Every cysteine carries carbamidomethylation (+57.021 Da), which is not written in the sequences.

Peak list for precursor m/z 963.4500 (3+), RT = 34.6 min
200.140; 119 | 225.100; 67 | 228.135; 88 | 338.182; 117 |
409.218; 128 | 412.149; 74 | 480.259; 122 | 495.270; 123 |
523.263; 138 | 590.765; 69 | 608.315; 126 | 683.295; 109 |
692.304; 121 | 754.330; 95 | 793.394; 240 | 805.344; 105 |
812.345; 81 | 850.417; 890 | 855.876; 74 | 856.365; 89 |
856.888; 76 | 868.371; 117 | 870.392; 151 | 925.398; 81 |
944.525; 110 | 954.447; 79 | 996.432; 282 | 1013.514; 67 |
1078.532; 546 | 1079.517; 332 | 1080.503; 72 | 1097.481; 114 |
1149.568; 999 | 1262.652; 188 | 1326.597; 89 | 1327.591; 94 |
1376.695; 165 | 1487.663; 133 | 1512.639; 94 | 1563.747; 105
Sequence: TGNIHCANGATTQGENIADLGGQQAAYR (0.99)
Modified residues: only the fixed ones
Monoisotopic mass: 2887.3267 Da
Error: +0.5 ppm
Intensity explained: 80%
Bond coverage: 19 of 27
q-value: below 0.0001
Peaks accounted for: {"338.182": "y2", "409.218": "y3", "480.259": "y4", "608.315": "y5", "793.394": "y7", "850.417": "y8", "1078.532": "y10", "1149.568": "y11", "1262.652": "y12", "1376.695": "y13", "523.263": "b5", "683.295": "b6", "754.330": "b7", "868.371": "b8", "925.398": "b9", "996.432": "b10", "1097.481": "b11", "1326.597": "b13", "692.304": "b14^2", "1512.639": "b15", "870.392": "b17^2", "590.765": "b12-H2O^2", "805.344": "b16-NH3^2", "495.270": "a5", "200.140": "internal NI-CO", "228.135": "internal NI", "1327.591": "b13 iso1"}

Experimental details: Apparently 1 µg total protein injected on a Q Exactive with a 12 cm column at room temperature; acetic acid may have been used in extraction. For digestion, trypsin was used. Fragmentation was carried out by HCD.